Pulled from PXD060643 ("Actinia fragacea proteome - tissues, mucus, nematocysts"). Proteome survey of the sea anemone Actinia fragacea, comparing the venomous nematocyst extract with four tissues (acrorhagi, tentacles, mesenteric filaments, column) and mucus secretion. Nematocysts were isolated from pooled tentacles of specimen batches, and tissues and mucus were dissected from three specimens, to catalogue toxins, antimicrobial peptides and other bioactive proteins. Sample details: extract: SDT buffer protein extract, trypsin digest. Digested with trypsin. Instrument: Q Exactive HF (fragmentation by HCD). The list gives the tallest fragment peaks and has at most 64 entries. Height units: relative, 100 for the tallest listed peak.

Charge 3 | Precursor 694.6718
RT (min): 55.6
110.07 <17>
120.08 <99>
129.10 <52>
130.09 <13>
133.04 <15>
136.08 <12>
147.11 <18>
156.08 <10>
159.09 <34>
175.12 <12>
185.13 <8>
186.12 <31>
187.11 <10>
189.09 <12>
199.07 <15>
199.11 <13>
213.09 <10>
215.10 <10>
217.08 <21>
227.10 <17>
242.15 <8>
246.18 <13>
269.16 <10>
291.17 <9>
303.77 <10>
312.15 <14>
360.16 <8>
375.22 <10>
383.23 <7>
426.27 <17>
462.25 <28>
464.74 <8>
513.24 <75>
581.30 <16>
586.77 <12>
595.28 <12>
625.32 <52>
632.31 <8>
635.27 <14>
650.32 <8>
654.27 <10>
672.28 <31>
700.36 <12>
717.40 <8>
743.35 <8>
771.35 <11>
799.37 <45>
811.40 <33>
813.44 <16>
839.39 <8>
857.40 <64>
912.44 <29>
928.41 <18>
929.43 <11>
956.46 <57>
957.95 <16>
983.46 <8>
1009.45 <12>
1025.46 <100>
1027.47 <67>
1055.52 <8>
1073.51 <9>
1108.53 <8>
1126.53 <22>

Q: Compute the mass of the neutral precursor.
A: By the relation M = (m/z − 1.00728) × 3, M is 2080.994 Da.

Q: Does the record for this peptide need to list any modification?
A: The answer is no.

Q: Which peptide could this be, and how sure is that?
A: GKPDVTGSDVVDTWYSEVK, 99%

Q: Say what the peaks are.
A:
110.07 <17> ?
120.08 <99> ?
129.10 <52> y(1)-H2O
130.09 <13> y(1)-NH3
133.04 <15> ?
136.08 <12> imm(Y)
147.11 <18> y(1)
156.08 <10> ?
159.09 <34> imm(W)
175.12 <12> ?
185.13 <8> ?
186.12 <31> b(2)
187.11 <10> ?
189.09 <12> ?
199.07 <15> ?
199.11 <13> ?
213.09 <10> ?
215.10 <10> ?
217.08 <21> ?
227.10 <17> ?
242.15 <8> ?
246.18 <13> y(2)
269.16 <10> ?
291.17 <9> ?
303.77 <10> ?
312.15 <14> int. PDV
360.16 <8> ?
375.22 <10> y(3)
383.23 <7> ?
426.27 <17> ?
462.25 <28> y(4)
464.74 <8> ?
513.24 <75> ?
581.30 <16> ?
586.77 <12> ?
595.28 <12> ?
625.32 <52> y(5)
632.31 <8> ?
635.27 <14> ?
650.32 <8> ?
654.27 <10> ?
672.28 <31> ?
700.36 <12> ?
717.40 <8> ?
743.35 <8> ?
771.35 <11> ?
799.37 <45> ?
811.40 <33> y(6)
813.44 <16> ?
839.39 <8> b(9)-H2O
857.40 <64> b(9)
912.44 <29> y(7)
928.41 <18> ?
929.43 <11> ?
956.46 <57> b(10)
957.95 <16> ?
983.46 <8> ?
1009.45 <12> y(8)-H2O
1025.46 <100> ?
1027.47 <67> y(8)
1055.52 <8> b(11)
1073.51 <9> ?
1108.53 <8> y(9)-H2O
1126.53 <22> y(9)

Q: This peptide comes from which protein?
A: Golgi-associated plant pathogenesis-related protein 1-like (LOC116287103, A0A6P8H1R0, Actinia tenebrosa), residues 67 to 85.

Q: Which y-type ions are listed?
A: y1, y2, y3, y4, y5, y6, y7, y8 and y9.

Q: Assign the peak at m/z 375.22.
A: The m/z 375.22 peak is y(3), meaning the last 3 residues (EVK), charge 1+.

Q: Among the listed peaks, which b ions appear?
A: b2, b9, b10 and b11.